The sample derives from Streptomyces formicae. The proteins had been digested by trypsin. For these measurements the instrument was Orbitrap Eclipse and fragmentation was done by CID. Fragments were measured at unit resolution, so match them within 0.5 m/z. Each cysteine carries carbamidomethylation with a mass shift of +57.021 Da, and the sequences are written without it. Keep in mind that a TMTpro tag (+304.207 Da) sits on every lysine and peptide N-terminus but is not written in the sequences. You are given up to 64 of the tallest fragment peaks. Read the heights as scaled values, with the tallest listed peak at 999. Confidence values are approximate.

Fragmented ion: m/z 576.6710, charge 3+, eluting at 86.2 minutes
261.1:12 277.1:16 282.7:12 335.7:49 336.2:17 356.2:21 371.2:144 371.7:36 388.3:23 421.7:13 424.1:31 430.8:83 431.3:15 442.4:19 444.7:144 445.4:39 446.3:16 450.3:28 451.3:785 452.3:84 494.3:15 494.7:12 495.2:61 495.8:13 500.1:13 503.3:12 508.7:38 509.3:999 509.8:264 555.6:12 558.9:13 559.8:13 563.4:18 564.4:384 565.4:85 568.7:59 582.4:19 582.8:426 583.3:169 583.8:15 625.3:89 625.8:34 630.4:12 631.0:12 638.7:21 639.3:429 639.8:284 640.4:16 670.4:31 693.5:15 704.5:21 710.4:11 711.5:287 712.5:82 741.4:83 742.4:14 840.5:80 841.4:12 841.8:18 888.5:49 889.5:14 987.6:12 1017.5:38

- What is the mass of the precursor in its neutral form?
  In daltons, 1726.991, from (m/z − 1.00728) × 3.

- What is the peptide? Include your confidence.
  HLDAFEFLK
Conf.: 99%

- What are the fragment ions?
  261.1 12 unknown
277.1 16 unknown
282.7 12 unknown
335.7 49 b3^2
336.2 17 unknown
356.2 21 y3^2
371.2 144 b4^2
371.7 36 unknown
388.3 23 unknown
421.7 13 unknown
424.1 31 unknown
430.8 83 unknown
431.3 15 unknown
442.4 19 unknown
444.7 144 b5^2
445.4 39 unknown
446.3 16 unknown
450.3 28 unknown
451.3 785 y1
452.3 84 y1 isotope
494.3 15 unknown
494.7 12 unknown
495.2 61 unknown
495.8 13 unknown
500.1 13 unknown
503.3 12 unknown
508.7 38 unknown
509.3 999 b6^2
509.8 264 unknown
555.6 12 unknown
558.9 13 unknown
559.8 13 unknown
563.4 18 unknown
564.4 384 y2
565.4 85 y2 isotope
568.7 59 unknown
582.4 19 unknown
582.8 426 b7^2
583.3 169 unknown
583.8 15 unknown
625.3 89 unknown
625.8 34 unknown
630.4 12 unknown
631.0 12 unknown
638.7 21 unknown
639.3 429 b8^2
639.8 284 unknown
640.4 16 unknown
670.4 31 b3
693.5 15 unknown
704.5 21 unknown
710.4 11 unknown
711.5 287 y3
712.5 82 y3 isotope
741.4 83 b4
742.4 14 b4 isotope
840.5 80 y4
841.4 12 y4 isotope
841.8 18 unknown
888.5 49 b5
889.5 14 b5 isotope
987.6 12 unknown
1017.5 38 b6

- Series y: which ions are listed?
  y1, y2, y3 and y4.

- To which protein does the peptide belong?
  Adenosine deaminase (add, A0A291QEQ8), residues 202 to 210.